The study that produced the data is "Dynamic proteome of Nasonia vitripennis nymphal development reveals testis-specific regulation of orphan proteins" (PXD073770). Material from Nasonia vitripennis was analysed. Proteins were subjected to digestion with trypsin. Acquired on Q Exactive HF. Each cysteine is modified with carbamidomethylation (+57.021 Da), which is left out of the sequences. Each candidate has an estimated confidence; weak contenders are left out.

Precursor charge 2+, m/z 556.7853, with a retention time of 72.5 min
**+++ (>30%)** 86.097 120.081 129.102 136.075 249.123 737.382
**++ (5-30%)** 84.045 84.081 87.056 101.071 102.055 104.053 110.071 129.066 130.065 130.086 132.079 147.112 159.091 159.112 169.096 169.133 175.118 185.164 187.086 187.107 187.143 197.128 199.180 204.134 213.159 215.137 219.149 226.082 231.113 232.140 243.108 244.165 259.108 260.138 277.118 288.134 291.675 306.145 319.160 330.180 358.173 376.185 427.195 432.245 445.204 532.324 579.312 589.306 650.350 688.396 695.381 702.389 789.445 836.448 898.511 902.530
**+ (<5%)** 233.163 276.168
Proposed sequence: EFVSAFLDGK
Match confidence: 0.99
Modified residues: none
Precursor error: +1.0 ppm
Matched intensity: 59%
Bond coverage: 8 of 9
Taxon: Nasonia vitripennis
Neutral mass: 1111.556 Da
Order not shown by the fragments: E1-F2
Peak labels: imm E-H2O = 84.045, imm K-NH3 = 84.081, imm L/I = 86.097, a1 = 102.055, imm F = 120.081, y1-H2O = 129.102, y1-NH3 = 130.086, y1 = 147.112, y2-NH3 = 187.107, y2 = 204.134, a2 = 249.123, b2-H2O = 259.108, b2 = 277.118, int SAF-H2O = 288.134, int SAF = 306.145, y3 = 319.160, b3-H2O = 358.173, b3 = 376.185, y4 = 432.245, b4-H2O = 445.204, y5 = 579.312, y6 = 650.350, y7 = 737.382, y8 = 836.448